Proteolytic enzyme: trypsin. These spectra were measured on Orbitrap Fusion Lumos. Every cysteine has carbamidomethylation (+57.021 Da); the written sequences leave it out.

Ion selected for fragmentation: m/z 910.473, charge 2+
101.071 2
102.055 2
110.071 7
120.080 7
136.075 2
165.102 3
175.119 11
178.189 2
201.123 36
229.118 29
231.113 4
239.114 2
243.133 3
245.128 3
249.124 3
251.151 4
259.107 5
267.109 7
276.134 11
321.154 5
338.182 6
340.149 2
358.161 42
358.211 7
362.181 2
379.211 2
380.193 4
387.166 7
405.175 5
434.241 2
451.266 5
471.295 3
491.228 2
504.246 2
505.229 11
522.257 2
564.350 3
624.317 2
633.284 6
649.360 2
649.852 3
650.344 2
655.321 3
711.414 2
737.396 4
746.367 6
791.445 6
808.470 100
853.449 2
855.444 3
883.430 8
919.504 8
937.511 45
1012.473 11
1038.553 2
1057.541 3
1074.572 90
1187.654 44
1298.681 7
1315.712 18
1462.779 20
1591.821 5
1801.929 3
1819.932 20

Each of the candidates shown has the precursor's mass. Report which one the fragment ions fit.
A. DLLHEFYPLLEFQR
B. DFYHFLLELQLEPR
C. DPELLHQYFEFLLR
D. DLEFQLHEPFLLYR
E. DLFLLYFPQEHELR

The answer is D, DLEFQLHEPFLLYR. Matched b and y ions per candidate: 3 for A, 1 for B, 1 for C, 19 for D and 3 for E.

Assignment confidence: 99%
Peaks accounted for: 101.071: imm Q | 102.055: imm E | 110.071: imm H | 120.080: imm F | 136.075: imm Y | 175.119: y1 | 201.123: a2 | 229.118: b2 | 239.114: int(HE-CO) | 243.133: int(LE) | 245.128: int(PF) | 251.151: int(LH) | 267.109: int(HE) | 276.134: int(FQ) | 321.154: y2-NH3 | 338.182: y2 | 340.149: b3-H2O | 358.161: b3 | 358.211: int(PFL) | 362.181: int(LHE-H2O) | 379.211: int(QLH) | 380.193: int(LHE) | 387.166: int(EFQ-H2O) | 405.175: int(EFQ) | 434.241: y3-NH3 | 451.266: y3 | 471.295: int(PFLL) | 505.229: b4 | 564.350: y4 | 633.284: b5 | 649.360: y10-H2O(2+) | 649.852: y10-NH3(2+) | 711.414: y5 | 746.367: b6 | 791.445: y6-NH3 | 808.470: y6 | 883.430: b7 | 919.504: y7-H2O | 937.511: y7 | 1012.473: b8 | 1057.541: y8-NH3 | 1074.572: y8 | 1187.654: y9 | 1298.681: y10-NH3 | 1315.712: y10 | 1462.779: y11 | 1591.821: y12 | 1819.932: parent